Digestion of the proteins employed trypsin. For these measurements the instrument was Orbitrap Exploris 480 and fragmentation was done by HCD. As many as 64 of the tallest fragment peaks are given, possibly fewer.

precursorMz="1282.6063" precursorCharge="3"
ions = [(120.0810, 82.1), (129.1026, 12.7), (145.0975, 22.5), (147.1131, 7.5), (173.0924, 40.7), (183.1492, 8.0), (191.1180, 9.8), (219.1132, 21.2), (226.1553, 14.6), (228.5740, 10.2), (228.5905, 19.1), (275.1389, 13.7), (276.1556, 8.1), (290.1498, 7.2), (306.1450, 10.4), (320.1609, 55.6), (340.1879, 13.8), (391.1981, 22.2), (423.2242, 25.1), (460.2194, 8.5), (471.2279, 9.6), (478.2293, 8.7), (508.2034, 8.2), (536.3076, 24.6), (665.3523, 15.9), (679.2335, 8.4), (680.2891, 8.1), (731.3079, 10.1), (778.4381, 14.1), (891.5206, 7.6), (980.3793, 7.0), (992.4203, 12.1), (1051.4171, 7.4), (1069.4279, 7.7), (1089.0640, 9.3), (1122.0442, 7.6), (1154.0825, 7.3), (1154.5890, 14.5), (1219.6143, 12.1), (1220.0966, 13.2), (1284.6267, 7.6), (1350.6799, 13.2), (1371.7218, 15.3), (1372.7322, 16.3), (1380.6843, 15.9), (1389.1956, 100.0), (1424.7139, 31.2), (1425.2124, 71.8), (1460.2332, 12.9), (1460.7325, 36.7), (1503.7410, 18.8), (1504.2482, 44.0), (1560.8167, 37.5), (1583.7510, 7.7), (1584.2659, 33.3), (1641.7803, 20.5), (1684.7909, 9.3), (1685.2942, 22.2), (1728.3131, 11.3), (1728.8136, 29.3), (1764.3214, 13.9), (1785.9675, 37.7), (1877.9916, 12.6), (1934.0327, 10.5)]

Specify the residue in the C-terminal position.
Lysine, symbol K.

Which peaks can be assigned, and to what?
{"120.08": "imm(F)", "129.10": "y(1)-H2O", "145.10": "a(2)", "147.11": "y(1)", "173.09": "b(2)", "191.12": "internal AF-CO", "219.11": "internal AF", "226.16": "internal PK", "276.16": "y(2)", "290.15": "internal AFA", "306.15": "internal FAS", "320.16": "b(3)", "340.19": "internal PLE", "391.20": "b(4)", "423.22": "y(3)", "460.22": "b(5)-H2O", "471.23": "internal PLEM", "478.23": "b(5)", "536.31": "y(4)", "665.35": "y(5)", "680.29": "b(7)", "731.31": "internal PLEMME", "778.44": "y(6)", "891.52": "y(7)", "980.38": "b(10)-H2O", "1051.42": "b(11)-H2O", "1069.43": "b(11)", "1154.08": "y(19)^2", "1154.59": "y(19)^2 isotope", "1219.61": "y(20)^2", "1350.68": "y(11)", "1380.68": "y(23)-NH3^2", "1389.20": "y(23)^2", "1424.71": "y(24)^2", "1425.21": "y(24)^2 isotope", "1460.23": "y(25)^2", "1460.73": "y(25)^2 isotope", "1503.74": "y(26)^2", "1504.25": "y(26)^2 isotope", "1560.82": "y(13)", "1583.75": "y(27)^2", "1684.79": "y(29)^2", "1685.29": "y(29)^2 isotope", "1728.31": "y(30)^2", "1728.81": "y(30)^2 isotope", "1785.97": "y(15)"}

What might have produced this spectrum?
TAFASSDC[+57.0215]SAAPLEMMENFPKPLSENELLELFEK (99%)